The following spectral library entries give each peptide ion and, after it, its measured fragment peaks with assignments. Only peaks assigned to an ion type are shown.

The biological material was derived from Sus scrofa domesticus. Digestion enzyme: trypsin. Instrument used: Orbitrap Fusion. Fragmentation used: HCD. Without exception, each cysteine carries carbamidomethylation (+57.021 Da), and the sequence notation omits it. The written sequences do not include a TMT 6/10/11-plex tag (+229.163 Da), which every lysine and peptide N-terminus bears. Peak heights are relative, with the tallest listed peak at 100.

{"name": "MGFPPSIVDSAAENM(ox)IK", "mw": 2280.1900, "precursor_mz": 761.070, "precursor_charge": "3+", "peaks": [[376.275, 100.0, "y1"], [565.299, 77.0, "b3"], [230.170, 67.2, "tag ion"], [846.437, 34.0, "b6"], [959.517, 29.9, "b7"], [489.359, 29.1, "y2"], [120.081, 23.1, "Imm-F"], [828.425, 22.2, "b6-H2O"], [537.305, 16.4, "a3"], [686.438, 14.8, "y4-CH4SO"], [886.515, 13.3, "y6-CH4SO"], [815.478, 8.6, "y5-CH4SO"], [609.323, 8.4, "int. PPSIVD"], [950.515, 8.4, "y6"], [879.474, 7.9, "y5"], [418.232, 7.5, "b2"], [572.397, 7.2, "y3-CH4SO"]]}
Est. probability: 99%

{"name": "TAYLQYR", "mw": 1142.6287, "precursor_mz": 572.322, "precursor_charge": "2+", "peaks": [[230.170, 100.0, "tag ion"], [175.119, 43.4, "y1"], [565.318, 30.5, "b3"], [136.076, 26.2, "Imm-Y"], [678.400, 15.7, "b4"], [158.092, 12.0, "y1-NH3"], [402.254, 11.6, "b2"], [806.458, 10.9, "b5"], [321.155, 7.5, "y2-NH3"], [813.421, 7.5, "y6"], [331.217, 5.8, "b1"], [101.071, 5.6, "Imm-Q"]]}
Est. probability: 99%

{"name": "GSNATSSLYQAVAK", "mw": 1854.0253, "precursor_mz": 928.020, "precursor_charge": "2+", "peaks": [[230.170, 100.0, "tag ion"], [447.312, 76.2, "y2"], [376.275, 69.0, "y1"], [919.507, 47.5, "precursor-NH3²⁺"], [947.497, 43.0, "b8"], [834.414, 39.5, "b7"], [617.417, 35.4, "y4"], [546.381, 32.7, "y3"], [559.303, 30.9, "b4"], [660.350, 28.4, "b5"], [908.539, 27.7, "y6"], [1110.560, 27.0, "b9"], [747.382, 22.1, "b6"], [745.476, 21.3, "y5"], [488.266, 21.0, "b3"], [1238.618, 20.9, "b10"], [531.308, 20.6, "a4"], [919.012, 17.9, "precursor-H2O²⁺"], [287.191, 17.8, "b1"], [1309.656, 17.8, "b11"], [816.404, 16.9, "b7-H2O"], [374.223, 13.2, "b2"], [1195.684, 12.5, "y9"], [1021.622, 12.2, "y7"], [806.420, 9.9, "a7"], [632.356, 9.8, "a5"], [1108.651, 9.6, "y8"], [1296.732, 9.2, "y10"], [136.075, 9.1, "Imm-Y"], [1408.722, 8.3, "b12"], [346.228, 8.2, "a2"], [1082.563, 8.0, "a9"]]}
Est. probability: 99%

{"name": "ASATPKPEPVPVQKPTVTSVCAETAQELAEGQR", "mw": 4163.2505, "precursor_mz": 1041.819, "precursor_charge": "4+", "peaks": [[620.867, 100.0, "b8²⁺"], [507.820, 85.3, "b6²⁺"], [230.169, 61.0, "tag ion"], [718.926, 54.9, "b10²⁺"], [560.322, 29.9, "b4"], [706.766, 24.3, "b14³⁺"], [360.197, 23.8, "y3"], [1037.563, 20.3, "precursor-NH3⁴⁺"], [1037.807, 18.4, "precursor-NH3⁴⁺ isotope"], [459.275, 18.2, "b3"], [669.394, 17.1, "b9²⁺"], [673.360, 15.1, "y6"], [1364.700, 13.7, "y23²⁺"], [901.536, 13.6, "b20³⁺"], [301.206, 13.5, "b1"], [1102.549, 13.1, "y10"], [802.405, 11.7, "y7"], [839.502, 11.4, "b18³⁺"], [1021.579, 11.0, "b23³⁺"], [175.118, 10.9, "y1"], [805.822, 10.7, "b17³⁺"], [560.276, 9.5, "y5"], [1001.500, 8.5, "y9"], [930.461, 8.0, "y8"], [388.238, 7.5, "b2"], [1037.307, 7.3, "precursor-H2O⁴⁺"], [772.795, 7.3, "b16³⁺"], [273.212, 6.6, "a1"]]}
Est. probability: 99%